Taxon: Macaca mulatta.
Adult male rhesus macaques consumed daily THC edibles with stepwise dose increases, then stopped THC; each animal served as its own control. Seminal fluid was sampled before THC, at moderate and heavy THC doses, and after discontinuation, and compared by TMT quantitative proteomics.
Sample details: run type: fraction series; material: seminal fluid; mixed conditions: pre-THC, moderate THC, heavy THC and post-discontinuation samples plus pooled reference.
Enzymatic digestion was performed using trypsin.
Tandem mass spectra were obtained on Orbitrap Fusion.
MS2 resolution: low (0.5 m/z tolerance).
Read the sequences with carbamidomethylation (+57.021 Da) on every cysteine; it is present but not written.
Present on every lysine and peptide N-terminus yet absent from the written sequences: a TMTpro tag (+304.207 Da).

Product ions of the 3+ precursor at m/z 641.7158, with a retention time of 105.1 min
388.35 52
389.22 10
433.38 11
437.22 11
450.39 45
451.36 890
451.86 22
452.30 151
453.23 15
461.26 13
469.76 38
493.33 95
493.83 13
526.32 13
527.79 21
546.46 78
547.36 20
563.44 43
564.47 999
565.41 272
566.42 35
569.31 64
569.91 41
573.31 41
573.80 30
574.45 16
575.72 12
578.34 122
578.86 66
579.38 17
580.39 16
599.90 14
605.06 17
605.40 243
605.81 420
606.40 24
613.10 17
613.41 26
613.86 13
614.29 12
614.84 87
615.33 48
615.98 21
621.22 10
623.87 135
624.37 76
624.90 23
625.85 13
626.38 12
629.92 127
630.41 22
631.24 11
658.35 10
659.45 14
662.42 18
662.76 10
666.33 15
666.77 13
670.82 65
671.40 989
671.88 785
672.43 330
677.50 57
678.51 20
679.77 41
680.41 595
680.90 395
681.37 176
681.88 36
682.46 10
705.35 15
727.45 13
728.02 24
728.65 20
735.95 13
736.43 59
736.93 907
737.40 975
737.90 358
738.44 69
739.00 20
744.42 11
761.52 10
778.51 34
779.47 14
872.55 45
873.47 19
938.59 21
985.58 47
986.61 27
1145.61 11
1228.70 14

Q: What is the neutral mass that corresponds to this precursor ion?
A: Taking the proton mass 1.00728 off the m/z and then multiplying by 3 gives 1922.126 Da.

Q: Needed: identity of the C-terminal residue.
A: Lysine (K).

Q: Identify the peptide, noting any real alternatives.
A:
1. YYLQICTLLK [near certain]

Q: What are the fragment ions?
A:
451.36	y1
469.76	y5++
493.33	b5++
546.46	y2-H2O
564.47	y2
565.41	y2 isotope
573.31	b6++
613.41	b2-H2O
614.84	b7-H2O++
623.87	b7++
671.40	b8-H2O++
677.50	y3
678.51	y3 isotope
680.41	b8++
737.40	b9++
778.51	y4
779.47	y4 isotope
872.55	b4
873.47	b4 isotope
938.59	y5
985.58	b5
986.61	b5 isotope